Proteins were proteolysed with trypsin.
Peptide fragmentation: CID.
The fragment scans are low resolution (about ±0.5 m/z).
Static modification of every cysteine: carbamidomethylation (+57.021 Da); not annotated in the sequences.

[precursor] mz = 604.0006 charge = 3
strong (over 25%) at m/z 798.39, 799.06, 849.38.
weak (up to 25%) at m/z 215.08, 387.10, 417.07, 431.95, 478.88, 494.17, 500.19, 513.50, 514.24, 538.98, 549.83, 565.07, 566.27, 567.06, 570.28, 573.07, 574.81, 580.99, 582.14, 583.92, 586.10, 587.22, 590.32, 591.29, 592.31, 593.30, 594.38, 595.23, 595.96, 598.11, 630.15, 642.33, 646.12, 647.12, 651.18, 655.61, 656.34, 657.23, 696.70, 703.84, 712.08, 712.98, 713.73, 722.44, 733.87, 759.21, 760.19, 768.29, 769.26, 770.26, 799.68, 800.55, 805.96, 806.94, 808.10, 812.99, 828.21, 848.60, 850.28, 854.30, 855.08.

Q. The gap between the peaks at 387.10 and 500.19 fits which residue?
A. Difference 113.09, in line with leucine or isoleucine (L/I) (residue mass 113.08).

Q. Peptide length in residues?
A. It contains 17 residues.

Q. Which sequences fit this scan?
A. ITGDIVLAAAYAHELPR [very strong]

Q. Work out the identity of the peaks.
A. b2 = 215.08 | b4 = 387.10 | b5 = 500.19 | precursor-18^3 = 598.11 | y12^2 = 656.34 | y6 = 722.44 | y15^2 = 798.39 | y16^2 = 849.38

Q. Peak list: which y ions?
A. y6, y12, y15 and y16.